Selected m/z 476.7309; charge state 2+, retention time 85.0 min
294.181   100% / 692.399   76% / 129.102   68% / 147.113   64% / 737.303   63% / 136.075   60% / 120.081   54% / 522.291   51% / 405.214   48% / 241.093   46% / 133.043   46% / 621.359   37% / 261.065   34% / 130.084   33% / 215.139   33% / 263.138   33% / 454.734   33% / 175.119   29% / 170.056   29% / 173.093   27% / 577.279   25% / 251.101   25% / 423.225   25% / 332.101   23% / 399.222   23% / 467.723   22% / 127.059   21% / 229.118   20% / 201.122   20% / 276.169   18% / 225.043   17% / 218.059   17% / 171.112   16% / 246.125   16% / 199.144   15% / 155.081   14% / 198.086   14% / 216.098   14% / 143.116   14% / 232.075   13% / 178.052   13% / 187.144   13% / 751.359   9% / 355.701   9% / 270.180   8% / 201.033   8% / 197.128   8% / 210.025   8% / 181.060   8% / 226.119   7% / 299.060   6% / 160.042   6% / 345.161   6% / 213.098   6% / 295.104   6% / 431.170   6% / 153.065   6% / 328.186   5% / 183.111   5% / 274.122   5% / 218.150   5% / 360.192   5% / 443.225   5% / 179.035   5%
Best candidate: (carb)-GC(cam)AVVEFK
Certainty: 0.90
Calculated monoisotopic mass: 951.4484 Da
Precursor mass error: -1.2 ppm
Intensity explained: 49%
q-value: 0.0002
Source protein: Heterogeneous nuclear ribonucleoprotein M (HNRNPM, P52272)
Location: 113-120
Matched peaks:
120.081 → F immonium
129.102 → y1-H2O
130.084 → y1-NH3
133.043 → C(cam) immonium
147.113 → y1
261.065 → b2
270.180 → int. AVV
276.169 → y2-H2O
294.181 → y2
328.186 → int. VVE
332.101 → b3
399.222 → int. AVVE
405.214 → y3-H2O
423.225 → y3
431.170 → b4
467.723 → precursor-H2O^2
522.291 → y4
621.359 → y5
692.399 → y6

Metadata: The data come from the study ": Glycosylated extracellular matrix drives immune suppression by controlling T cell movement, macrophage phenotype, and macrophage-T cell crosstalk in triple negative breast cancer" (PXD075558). The analysed material came from Homo sapiens. Protein cleavage by trypsin. The instrument was Q Exactive.